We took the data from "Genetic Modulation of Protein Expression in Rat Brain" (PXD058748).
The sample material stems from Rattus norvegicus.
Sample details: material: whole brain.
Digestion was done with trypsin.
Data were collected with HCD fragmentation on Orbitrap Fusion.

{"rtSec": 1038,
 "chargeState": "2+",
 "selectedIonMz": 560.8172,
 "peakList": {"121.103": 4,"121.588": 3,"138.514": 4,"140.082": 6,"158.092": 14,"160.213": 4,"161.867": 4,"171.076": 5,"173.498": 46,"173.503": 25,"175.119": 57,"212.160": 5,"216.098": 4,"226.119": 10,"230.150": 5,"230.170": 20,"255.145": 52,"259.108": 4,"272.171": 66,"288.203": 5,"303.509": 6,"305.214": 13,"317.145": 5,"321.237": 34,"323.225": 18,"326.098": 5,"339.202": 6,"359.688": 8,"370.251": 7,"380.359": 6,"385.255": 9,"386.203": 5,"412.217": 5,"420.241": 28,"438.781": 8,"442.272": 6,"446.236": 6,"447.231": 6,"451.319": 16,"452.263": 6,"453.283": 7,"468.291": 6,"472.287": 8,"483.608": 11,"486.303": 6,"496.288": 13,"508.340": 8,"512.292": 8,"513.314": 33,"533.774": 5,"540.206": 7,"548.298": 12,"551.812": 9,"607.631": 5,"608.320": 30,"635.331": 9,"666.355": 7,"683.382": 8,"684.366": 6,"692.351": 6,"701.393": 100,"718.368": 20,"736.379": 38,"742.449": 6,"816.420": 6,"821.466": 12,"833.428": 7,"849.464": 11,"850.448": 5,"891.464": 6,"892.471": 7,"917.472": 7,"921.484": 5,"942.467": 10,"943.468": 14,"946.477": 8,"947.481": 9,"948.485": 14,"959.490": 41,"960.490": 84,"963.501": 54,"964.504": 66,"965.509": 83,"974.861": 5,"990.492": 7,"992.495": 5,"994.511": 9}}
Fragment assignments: [(175.119, "y1 +R"), (272.171, "y2 +P"), (385.255, "y3 +I"), (486.303, "y4 +T"), (701.393, "y6 +QS"), (420.241, "b1 +[TMTpro]-D"), (548.298, "b2 +Q"), (635.331, "b3 +S"), (736.379, "b4 +T"), (849.464, "b5 +I"), (158.092, "y1-NH3"), (255.145, "y2-NH3"), (468.291, "y4-H2O"), (683.382, "y6-H2O"), (684.366, "y6-NH3"), (718.368, "b4-H2O"), (821.466, "a5"), (551.812, "p-H2O²⁺"), (317.145, "internal QST"), (305.214, "tag ion")]
Top hit: [TMTpro]-DQSTIPR
Match confidence: 99%
Elemental formula: C41[13C]7H82N12[15N]2O16
Precursor error: -0.9 ppm
Share of listed intensity explained: 35%
Protein match: Serine/threonine-protein kinase SMG1 (Smg1, A0A8I6GK52)
Location: 895-901
Residues the ladder does not order: none